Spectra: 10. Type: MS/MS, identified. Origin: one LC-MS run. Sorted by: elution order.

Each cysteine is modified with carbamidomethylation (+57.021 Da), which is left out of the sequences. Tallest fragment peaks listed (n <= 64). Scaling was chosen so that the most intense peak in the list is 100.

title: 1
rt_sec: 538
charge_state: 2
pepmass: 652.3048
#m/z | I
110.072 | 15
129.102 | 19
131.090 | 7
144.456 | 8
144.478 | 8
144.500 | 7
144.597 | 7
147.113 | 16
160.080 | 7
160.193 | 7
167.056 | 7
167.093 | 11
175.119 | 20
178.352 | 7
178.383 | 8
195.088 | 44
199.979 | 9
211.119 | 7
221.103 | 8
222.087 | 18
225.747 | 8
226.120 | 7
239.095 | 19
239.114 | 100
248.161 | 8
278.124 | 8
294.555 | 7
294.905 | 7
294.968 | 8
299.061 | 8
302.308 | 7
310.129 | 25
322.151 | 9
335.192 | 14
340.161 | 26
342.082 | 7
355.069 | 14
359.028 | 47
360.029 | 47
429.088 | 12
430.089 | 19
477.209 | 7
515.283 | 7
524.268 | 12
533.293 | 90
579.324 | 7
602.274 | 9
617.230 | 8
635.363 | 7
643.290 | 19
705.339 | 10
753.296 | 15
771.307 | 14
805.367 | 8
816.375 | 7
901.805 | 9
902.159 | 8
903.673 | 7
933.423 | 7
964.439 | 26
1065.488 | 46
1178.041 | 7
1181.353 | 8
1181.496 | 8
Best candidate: THTMQGDPTSTK, 0.90
Peak annotations: b2 239.114 | y5 533.293 | y10 1065.488 | y9 964.439 | b3 340.161 | y1-H2O 129.102 | precursor-H2O^2 643.290 | y1 147.113 | b7-H2O 753.296 | imm. H 110.072 | y3 335.192 | b7 771.307 | y7 705.339 | b3-H2O 322.151 | b2-H2O 221.103 | y2 248.161 | y8-NH3 816.375 | y5-H2O 515.283 | a2 211.119

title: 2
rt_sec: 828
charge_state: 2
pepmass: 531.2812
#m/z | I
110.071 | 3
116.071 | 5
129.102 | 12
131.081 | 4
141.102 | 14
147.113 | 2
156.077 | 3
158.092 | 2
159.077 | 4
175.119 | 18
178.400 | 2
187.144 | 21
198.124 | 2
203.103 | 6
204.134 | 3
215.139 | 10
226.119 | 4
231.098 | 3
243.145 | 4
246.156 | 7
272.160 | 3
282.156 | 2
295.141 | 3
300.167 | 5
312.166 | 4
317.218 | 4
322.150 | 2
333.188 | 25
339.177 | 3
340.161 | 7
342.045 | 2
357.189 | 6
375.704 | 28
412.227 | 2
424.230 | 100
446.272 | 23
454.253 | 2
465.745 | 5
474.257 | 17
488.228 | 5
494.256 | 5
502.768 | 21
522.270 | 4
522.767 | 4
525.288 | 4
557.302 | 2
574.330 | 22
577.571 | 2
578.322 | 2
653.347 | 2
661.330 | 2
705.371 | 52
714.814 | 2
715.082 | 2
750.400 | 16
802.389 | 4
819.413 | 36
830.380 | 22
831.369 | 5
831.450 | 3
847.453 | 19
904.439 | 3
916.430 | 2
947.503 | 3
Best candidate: K(gg)NMQLSAR, 0.99
Peak annotations: y6 705.371 | y7 819.413 | y3 333.188 | y4 446.272 | y5 574.330 | y1 175.119 | y2 246.156 | b2-NH3 340.161 | b2 357.189 | b3 488.228 | y7-NH3 802.389 | precursor-NH3^2 522.767 | precursor-H2O^2 522.270 | b2-H2O 339.177 | int. LSA 272.160 | y1-NH3 158.092 | y5-NH3 557.302

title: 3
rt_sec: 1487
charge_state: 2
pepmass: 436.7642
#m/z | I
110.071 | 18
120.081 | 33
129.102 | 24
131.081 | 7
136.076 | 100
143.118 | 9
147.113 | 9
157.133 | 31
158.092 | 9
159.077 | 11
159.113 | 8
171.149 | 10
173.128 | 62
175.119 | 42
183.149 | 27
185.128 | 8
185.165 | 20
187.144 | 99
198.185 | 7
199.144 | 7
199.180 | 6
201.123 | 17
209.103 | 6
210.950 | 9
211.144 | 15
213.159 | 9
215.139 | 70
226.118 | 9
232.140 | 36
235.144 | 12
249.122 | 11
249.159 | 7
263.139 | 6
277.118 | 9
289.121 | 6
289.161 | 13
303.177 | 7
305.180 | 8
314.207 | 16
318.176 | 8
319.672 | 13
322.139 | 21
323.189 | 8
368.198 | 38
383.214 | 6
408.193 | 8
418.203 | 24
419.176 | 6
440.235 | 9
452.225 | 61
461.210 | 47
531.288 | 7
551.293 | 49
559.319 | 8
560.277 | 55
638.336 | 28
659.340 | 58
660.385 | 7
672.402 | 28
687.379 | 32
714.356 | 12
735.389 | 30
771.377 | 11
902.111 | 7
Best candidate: TVLLQGNK, 0.90
Peak annotations: a2 173.128 | y6 672.402 | y1-H2O 129.102 | b2 201.123 | b3 314.207 | y1 147.113 | y5 559.319 | y3 318.176

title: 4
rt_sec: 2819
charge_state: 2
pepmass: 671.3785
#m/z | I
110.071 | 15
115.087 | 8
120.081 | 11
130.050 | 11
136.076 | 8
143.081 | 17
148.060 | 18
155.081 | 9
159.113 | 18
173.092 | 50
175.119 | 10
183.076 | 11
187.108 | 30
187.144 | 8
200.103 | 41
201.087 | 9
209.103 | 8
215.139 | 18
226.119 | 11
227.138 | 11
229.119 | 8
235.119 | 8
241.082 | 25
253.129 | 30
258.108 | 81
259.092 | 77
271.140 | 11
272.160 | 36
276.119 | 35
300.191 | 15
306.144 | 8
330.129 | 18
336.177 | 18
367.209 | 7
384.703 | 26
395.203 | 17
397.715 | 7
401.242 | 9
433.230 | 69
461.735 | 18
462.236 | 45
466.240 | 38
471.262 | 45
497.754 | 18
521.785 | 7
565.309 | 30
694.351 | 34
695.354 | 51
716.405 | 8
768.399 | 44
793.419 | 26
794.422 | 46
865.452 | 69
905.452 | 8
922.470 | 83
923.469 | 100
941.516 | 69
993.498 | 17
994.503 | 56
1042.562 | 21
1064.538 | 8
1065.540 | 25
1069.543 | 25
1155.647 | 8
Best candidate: SVITPQLQQTAR, 0.90
Peak annotations: y8 941.516 | y8^2 471.262 | b2 187.108 | y9 1042.562 | a2 159.113 | b3 300.191 | y1 175.119 | b4 401.242 | y6 716.405 | y10 1155.647 | y9^2 521.785

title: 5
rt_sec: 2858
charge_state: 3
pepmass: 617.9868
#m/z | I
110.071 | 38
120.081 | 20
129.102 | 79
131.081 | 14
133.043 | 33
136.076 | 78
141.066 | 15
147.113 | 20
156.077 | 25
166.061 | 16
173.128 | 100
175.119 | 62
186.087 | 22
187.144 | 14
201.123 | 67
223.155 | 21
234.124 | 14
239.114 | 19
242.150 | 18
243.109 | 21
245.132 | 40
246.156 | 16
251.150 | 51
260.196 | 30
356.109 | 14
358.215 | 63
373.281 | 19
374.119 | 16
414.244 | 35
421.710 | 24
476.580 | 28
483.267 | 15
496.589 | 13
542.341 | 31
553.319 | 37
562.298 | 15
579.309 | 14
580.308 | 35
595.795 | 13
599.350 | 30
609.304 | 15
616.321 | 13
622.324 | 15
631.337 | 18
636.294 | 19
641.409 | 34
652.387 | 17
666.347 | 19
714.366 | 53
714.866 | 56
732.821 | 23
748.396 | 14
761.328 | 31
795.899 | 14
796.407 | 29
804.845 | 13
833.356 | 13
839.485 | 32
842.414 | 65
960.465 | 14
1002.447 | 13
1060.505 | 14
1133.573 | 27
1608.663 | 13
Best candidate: SAM(ox)ATIKPVTGYHFAGGK, 0.90
Peak annotations: y1-H2O 129.102 | imm. Y 136.076 | imm. H 110.071 | b15^2 796.407 | y11 1133.573 | y1 147.113 | imm. F 120.081 | y12^2 631.337 | b2-H2O 141.066 | y3^2 131.081 | y6 616.321

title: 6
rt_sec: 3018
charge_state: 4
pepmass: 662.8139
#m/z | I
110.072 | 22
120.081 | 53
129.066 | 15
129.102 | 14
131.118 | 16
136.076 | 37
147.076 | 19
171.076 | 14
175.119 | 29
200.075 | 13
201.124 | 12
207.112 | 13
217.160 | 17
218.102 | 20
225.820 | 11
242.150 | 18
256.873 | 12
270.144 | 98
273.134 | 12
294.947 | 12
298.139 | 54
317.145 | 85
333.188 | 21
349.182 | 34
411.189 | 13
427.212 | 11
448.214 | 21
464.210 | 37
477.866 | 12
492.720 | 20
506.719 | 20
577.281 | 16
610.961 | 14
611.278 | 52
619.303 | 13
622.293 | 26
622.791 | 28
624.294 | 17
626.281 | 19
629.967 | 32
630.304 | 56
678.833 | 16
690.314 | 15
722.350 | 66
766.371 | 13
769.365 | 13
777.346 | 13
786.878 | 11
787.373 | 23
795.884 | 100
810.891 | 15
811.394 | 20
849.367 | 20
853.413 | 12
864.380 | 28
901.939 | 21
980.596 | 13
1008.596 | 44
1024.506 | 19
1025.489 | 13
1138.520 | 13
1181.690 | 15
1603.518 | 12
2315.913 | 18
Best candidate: AGDTVHMHYVGTLQNGNK(gg)FDSSR, 0.90
Peak annotations: imm. F 120.081 | y5 611.278 | y4 464.210 | imm. Y 136.076 | y3 349.182 | y1 175.119 | imm. H 110.072 | b9^2 506.719 | b8 849.367 | b12-H2O^2 626.281 | b2 129.066 | y17-H2O^2 1025.489 | y13^2 769.365 | y9 1138.520 | y6 853.413 | y6^2 427.212

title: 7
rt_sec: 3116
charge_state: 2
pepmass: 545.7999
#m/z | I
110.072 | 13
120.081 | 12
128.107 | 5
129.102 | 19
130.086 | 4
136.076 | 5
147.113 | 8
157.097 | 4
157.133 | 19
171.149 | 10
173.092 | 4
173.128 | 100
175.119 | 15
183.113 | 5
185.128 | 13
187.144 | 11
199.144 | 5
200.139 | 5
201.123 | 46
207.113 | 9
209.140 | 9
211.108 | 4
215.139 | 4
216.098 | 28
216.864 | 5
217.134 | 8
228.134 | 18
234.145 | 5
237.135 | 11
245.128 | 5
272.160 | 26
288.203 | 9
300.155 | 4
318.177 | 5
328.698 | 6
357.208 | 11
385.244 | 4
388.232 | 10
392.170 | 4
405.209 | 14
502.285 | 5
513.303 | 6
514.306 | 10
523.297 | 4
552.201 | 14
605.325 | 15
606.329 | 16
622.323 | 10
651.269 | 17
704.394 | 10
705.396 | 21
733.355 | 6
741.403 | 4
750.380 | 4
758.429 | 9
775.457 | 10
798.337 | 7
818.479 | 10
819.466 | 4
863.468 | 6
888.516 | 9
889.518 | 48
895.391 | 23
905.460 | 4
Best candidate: LNIQGTVMSK, 0.90
Peak annotations: y1-H2O 129.102 | b2 228.134 | y6 622.323 | y1 147.113 | y8 863.468 | y7-NH3 733.355 | a2 200.139 | y2 234.145 | y7 750.380 | b2-NH3 211.108 | y1-NH3 130.086
Likely also present: TVALVSISGNK (2+), giving b2 201.123 | b3 272.160 | y3 318.177 | b4 385.244 | y4 405.209 | y6 605.325 | y7 704.394 | y9 888.516

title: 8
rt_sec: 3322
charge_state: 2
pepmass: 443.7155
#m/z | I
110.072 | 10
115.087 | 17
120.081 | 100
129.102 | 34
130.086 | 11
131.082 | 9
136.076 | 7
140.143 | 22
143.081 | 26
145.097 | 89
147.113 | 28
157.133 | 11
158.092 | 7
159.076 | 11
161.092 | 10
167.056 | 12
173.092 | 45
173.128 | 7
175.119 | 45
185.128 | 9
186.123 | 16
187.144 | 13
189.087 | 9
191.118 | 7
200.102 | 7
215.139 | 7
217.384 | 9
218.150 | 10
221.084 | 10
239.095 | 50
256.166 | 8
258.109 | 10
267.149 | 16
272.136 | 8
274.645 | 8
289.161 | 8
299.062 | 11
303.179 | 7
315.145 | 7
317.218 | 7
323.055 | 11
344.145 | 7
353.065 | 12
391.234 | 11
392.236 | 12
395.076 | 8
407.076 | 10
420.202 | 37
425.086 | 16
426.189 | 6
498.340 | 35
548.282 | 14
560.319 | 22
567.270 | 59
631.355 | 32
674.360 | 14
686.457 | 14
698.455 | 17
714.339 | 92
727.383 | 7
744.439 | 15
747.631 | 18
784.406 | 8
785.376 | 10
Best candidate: TAFFMNR, 0.99
Peak annotations: imm. F 120.081 | y5 714.339 | a2 145.097 | y4 567.270 | y1 175.119 | b2 173.092 | y3 420.202 | y6 785.376 | y2-NH3 272.136 | y2 289.161 | y1-NH3 158.092
Likely also present: AALAGWVAK (2+), giving b2 143.081 | y1 147.113 | y2 218.150 | b3 256.166 | y3 317.218 | y5 560.319 | y6 631.355 | y7 744.439

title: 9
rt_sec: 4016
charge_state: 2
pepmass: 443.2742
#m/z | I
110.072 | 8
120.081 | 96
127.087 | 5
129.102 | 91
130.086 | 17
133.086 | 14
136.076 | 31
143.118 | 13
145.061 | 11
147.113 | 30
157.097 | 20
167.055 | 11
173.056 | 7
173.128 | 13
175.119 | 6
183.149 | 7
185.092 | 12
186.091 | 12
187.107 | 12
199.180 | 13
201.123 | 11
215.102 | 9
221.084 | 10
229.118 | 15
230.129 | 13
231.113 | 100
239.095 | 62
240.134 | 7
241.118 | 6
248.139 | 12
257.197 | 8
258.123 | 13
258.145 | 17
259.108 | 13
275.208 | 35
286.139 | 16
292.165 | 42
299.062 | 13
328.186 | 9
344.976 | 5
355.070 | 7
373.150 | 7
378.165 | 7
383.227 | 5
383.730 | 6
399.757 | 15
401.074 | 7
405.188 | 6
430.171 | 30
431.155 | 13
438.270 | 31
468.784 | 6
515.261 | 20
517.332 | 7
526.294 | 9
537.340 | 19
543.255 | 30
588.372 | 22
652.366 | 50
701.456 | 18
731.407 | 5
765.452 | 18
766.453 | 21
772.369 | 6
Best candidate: SPLASLGIK, 0.90
Peak annotations: y1-H2O 129.102 | y1 147.113 | y6 588.372 | a2 157.097 | y7 701.456 | y1-NH3 130.086 | y8^2 399.757 | b2 185.092 | y5 517.332

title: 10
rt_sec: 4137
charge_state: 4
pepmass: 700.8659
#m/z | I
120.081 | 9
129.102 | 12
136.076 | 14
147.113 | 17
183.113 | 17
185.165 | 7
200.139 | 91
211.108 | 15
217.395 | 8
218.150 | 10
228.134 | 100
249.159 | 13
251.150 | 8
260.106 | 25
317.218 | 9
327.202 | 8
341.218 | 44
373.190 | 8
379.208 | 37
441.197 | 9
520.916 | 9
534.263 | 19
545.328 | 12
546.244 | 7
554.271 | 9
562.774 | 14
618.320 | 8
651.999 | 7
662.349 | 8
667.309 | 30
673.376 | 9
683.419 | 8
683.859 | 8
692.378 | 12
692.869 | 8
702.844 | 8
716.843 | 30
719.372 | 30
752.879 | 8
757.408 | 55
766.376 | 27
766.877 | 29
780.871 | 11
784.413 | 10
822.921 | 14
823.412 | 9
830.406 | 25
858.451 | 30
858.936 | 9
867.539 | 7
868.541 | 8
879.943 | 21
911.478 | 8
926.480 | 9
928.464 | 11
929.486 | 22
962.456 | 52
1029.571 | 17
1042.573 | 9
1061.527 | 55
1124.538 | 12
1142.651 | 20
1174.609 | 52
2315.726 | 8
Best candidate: INPYK(gg)GHPCHIEVVLATPDVEVAK, 0.90
Peak annotations: b2 228.134 | a2 200.139 | y7 757.408 | y7^2 379.208 | y8 858.451 | b13^2 830.406 | y9 929.486 | b14^2 879.943 | y1 147.113 | b2-NH3 211.108 | imm. Y 136.076 | y5 545.328 | y1-H2O 129.102 | b12^2 780.871 | y2 218.150 | b12^3 520.916 | y3 317.218 | y10 1042.573 | int. PDVE 441.197 | int. HI 251.150 | y9-H2O 911.478
Likely also present: NIIVNEGPEAFAK (2+), giving b3 341.218 | y6 662.349 | y7 719.372 | y9 962.456 | y10 1061.527 | y11 1174.609

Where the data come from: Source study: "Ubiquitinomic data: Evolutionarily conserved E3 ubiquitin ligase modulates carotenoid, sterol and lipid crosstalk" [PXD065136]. organism=Phaffia rhodozyma. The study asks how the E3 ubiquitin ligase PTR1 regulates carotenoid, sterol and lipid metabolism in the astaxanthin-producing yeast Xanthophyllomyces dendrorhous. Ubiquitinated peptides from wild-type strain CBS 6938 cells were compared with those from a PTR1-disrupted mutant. Sample details: strain: CBS 6938; material: cells; time: 12 h culture; extract: K-ε-GG ubiquitin remnant peptide enrichment. The protease used was trypsin. Instrument: Q Exactive HF-X; fragmentation: HCD.